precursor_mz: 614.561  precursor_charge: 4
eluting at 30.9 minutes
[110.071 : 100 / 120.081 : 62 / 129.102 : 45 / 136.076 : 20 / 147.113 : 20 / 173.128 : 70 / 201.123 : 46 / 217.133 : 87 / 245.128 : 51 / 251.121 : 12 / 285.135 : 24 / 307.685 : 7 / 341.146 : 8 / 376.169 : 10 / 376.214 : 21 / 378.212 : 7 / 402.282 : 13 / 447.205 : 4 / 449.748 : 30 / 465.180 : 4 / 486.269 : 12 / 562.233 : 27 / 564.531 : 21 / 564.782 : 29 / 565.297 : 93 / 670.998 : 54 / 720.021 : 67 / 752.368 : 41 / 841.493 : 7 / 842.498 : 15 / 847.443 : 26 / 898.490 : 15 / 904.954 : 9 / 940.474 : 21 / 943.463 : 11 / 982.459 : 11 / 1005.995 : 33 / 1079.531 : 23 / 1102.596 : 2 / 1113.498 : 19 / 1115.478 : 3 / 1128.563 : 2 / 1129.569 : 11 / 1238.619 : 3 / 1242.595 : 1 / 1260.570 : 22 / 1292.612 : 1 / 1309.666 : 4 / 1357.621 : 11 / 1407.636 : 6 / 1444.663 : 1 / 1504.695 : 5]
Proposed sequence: LSPFMADIRDAPQDFHPDRVK 99%
Calculated monoisotopic mass: 2454.2114 Da
Explained intensity: 86%
Bond coverage: 13 of 20
From protein: Filamin-A (FLNA, P21333)
Protein positions: 656-676
Organism: Homo sapiens
Fragment ions: H immonium = 110.071 | F immonium = 120.081 | y1-18 = 129.102 | y1 = 147.113 | a2 = 173.128 | b2 = 201.123 | internal-PF-28 = 217.133 | internal-PF = 245.128 | internal-FH = 285.135 | y5^2 = 307.685 | internal-PQD = 341.146 | internal-PFM = 376.169 | y6^2 = 376.214 | y3 = 402.282 | internal-PFMA = 447.205 | y7^2 = 449.748 | internal-FMAD = 465.180 | internal-PFMAD = 562.233 | y19^4 = 564.531 | b10-18^2 = 564.782 | y14^3 = 565.297 | y17^3 = 670.998 | y18^3 = 720.021 | y19^3 = 752.368 | y14^2 = 847.443 | y7 = 898.490 | y15^2 = 904.954 | y16^2 = 940.474 | y17^2 = 1005.995 | y18^2 = 1079.531 | y10 = 1238.619 | y11 = 1309.666

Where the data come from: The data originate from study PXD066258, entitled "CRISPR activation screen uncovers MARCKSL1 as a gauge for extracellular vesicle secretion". The sample comes from Homo sapiens. The study asks how cells balance plasma membrane budding and late endosome fusion in extracellular vesicle release, following up a CRISPRa screen that identified MARCKSL1 as a regulator of CD63 surface display. These runs are gel bands from TurboID proximity biotinylation pull-downs used to find MARCKSL1 interaction partners in human cells. The enzyme used for digestion was trypsin. Which fragmentation method? HCD.